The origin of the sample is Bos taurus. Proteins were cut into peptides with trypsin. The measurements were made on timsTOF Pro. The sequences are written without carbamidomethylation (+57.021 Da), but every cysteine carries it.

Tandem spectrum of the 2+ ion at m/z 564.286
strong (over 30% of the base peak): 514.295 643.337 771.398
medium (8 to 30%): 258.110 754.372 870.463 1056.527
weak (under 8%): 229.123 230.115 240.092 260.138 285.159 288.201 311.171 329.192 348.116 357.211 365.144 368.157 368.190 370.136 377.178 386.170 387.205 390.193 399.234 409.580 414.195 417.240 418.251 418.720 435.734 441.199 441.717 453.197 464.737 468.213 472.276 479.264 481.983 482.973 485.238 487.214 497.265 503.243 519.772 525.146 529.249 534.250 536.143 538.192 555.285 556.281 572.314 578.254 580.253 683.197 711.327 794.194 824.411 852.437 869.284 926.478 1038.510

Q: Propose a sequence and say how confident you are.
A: AEAAAAEPELR (0.98)

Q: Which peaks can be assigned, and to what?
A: y4 = 514.295; y5 = 643.337; y10 = 1056.527; b6 = 485.238; y2 = 288.201; y3-H2O = 399.234; precursor-H2O++ = 555.285; y4-NH3 = 497.265; y10-H2O = 1038.510; b5 = 414.195; y3 = 417.240; b8 = 711.327

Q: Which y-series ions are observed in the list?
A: y2, y3, y4, y5 and y10.